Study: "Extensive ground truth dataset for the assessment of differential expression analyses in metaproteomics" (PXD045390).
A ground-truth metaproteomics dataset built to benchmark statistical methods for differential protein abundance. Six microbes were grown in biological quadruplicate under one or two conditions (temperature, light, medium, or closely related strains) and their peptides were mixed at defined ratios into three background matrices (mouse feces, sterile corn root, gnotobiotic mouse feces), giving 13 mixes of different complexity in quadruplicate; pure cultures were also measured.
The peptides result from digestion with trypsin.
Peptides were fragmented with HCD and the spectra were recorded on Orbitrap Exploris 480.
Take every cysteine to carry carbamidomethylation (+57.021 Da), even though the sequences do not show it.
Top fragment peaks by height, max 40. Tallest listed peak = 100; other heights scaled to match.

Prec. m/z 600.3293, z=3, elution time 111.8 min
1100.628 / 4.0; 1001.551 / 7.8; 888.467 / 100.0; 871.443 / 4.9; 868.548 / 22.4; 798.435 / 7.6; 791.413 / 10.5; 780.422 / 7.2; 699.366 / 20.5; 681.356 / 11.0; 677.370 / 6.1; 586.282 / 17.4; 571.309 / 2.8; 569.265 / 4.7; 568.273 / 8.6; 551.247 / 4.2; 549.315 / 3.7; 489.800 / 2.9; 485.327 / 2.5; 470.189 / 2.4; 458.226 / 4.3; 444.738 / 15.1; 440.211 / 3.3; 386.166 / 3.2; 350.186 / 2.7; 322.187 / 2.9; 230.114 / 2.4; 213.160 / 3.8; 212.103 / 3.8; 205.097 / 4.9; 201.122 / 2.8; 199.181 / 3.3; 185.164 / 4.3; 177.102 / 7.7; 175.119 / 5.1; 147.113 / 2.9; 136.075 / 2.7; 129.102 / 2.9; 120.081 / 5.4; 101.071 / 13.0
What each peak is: {"101.071": "a1+", "120.081": "immonium F", "175.119": "y1+", "185.164": "internal VI-CO", "201.122": "internal TV", "212.103": "internal PN", "213.160": "internal VI", "322.187": "y2+", "386.166": "b4+", "444.738": "y7++", "470.189": "b5-NH3+", "549.315": "y4+", "568.273": "b6-H2O+", "586.282": "b6+", "677.370": "y5+", "681.356": "b7-H2O+", "699.366": "b7+", "780.422": "b8-H2O+", "791.413": "y6+", "798.435": "b8+", "871.443": "y7-NH3+", "888.467": "y7+", "1001.551": "y8+", "1100.628": "y9+"}
Leading candidate: QAADTVIVIPNQNLFR
Assignment confidence: 99%
Modified residues: none
Chemical formula: C80H131N23O24
Calculated mass: 1797.9737 Da